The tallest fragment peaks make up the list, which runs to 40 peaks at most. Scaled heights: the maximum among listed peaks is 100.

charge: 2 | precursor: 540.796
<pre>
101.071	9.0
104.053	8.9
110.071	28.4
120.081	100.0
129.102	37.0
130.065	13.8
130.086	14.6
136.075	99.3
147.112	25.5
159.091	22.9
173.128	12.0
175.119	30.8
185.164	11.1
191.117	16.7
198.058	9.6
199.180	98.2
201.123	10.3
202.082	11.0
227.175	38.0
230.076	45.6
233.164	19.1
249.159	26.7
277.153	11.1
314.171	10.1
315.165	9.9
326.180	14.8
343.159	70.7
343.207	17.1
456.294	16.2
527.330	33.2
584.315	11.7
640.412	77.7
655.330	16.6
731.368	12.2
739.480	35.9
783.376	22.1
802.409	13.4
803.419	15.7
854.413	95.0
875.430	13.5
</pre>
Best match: IIAGAFFGER - 80%
Precursor neutral mass: 1079.577 Da
Annotated peaks:
ion	m/z
immonium F	120.081
a2	199.180
y8	854.413
b2	227.175
y1	175.119
y7	783.376

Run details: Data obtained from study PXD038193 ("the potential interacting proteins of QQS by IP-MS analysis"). The sample comes from Arabidopsis thaliana. Sample conditions: material: anthers; time: flower stage 12-15; genotype: QQS overexpression (35S:QQS-GFP); extract: anti-GFP immunoprecipitation. Peptides were generated by digestion with trypsin. The measurements used LTQ as the mass spectrometer and HCD for fragmentation.